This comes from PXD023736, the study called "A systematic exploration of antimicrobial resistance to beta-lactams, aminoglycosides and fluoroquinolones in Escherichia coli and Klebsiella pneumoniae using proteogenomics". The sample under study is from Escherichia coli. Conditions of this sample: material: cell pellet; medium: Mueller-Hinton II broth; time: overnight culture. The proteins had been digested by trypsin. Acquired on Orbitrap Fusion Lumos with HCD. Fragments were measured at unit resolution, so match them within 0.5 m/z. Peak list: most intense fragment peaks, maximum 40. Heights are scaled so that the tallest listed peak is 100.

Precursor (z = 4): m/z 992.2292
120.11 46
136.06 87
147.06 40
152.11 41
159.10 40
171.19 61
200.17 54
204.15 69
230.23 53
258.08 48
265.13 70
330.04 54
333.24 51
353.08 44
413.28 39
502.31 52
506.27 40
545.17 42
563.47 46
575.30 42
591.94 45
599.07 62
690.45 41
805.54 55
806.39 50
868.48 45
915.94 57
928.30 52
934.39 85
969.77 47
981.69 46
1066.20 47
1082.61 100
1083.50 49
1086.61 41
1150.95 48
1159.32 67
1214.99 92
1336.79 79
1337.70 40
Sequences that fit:
- IGSFEAALLAYVDRDHAPLMQEINQTGGYN(deam)DEIEGK (confidence 0.45)
Measured neutral mass: 3964.888 Da
Interpreted peaks: y1 (147.06), y2 (204.15), y3 (333.24), y5 (575.30), y6 (690.45), y7 (805.54), y10 (1082.61), b2 (171.19), b3 (258.08), b22^2 (1214.99), a3 (230.23), imm F (120.11), imm Y (136.06), y10 iso1 (1083.50)